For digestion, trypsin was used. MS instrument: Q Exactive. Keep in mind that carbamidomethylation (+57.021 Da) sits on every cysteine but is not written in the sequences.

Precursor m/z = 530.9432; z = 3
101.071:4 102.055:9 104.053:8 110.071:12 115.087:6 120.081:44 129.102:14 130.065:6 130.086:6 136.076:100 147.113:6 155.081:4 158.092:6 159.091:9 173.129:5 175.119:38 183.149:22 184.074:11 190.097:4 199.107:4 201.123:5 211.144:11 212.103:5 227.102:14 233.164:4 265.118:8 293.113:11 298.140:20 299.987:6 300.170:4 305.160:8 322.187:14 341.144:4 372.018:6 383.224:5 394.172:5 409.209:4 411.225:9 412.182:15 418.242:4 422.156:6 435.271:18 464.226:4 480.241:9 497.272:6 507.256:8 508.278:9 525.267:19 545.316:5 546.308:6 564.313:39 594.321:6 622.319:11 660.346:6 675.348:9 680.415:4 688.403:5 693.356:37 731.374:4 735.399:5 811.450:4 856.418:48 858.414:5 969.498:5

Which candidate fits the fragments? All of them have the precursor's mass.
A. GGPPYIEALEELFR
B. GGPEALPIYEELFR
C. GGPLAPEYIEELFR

Answer: B
b and y ions with a match: 6 for A, 13 for B and 8 for C.

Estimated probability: 99%
Peak assignments: 102.055 Imm-E, 120.081 Imm-F, 136.076 Imm-Y, 155.081 internal GP, 158.092 y1-17, 175.119 y1, 183.149 internal LP-28, 199.107 internal PE-28, 211.144 internal LP, 212.103 b3, 227.102 internal PE, 265.118 internal YE-28, 293.113 internal YE, 298.140 internal PEA, 305.160 y2-17, 322.187 y2, 341.144 b4, 394.172 b5-18, 411.225 internal PEAL, 412.182 b5, 418.242 y3-17, 422.156 internal YEE, 435.271 y3, 497.272 a6, 507.256 b6-18, 508.278 internal PEALP, 525.267 b6, 546.308 y4-18, 564.313 y4, 594.321 a7, 622.319 b7, 675.348 y5-18, 693.356 y5, 735.399 b8, 856.418 y6, 969.498 y7